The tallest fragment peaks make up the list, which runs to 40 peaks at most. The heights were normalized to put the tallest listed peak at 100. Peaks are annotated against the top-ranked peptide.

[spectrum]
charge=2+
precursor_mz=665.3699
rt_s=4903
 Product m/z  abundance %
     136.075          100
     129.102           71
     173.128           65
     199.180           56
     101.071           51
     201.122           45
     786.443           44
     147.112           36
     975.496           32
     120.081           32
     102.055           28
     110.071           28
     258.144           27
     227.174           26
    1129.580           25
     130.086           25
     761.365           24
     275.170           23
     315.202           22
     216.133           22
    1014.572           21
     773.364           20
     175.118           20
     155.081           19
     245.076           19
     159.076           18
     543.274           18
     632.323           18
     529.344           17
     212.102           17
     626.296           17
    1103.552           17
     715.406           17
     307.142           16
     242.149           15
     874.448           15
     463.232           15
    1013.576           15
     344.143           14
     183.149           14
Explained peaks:
y1: 147.112
y2: 275.170
y5: 632.323
y6: 761.365
y7: 874.448
y8: 975.496
y9: 1103.552
b2: 227.174
y1-H2O: 129.102
y1-NH3: 130.086
y2-NH3: 258.144
y9-H2O++: 543.274
a2: 199.180
imm(Q): 101.071
imm(E): 102.055
Rank 1: ILQTIEELDQK (0.99)
Formula: C58H100N14O21; Calculated mass: 1328.7187 Da; Mass error: +4.9 ppm; Share of listed intensity explained: 42%; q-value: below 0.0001; Source protein: Structural maintenance of chromosomes protein (SMC2, A0A671YH47); Residues: 1015-1025; Precursor neutral mass: 1328.725 Da; Residues the ladder does not order: E7-D9

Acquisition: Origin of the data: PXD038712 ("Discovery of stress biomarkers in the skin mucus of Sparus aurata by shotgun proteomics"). The sample originates from Sparus aurata. Experimental condition: material: skin mucus; treatment: repeated net-handling. The protease here was trypsin. Note that the instrument was Q Exactive.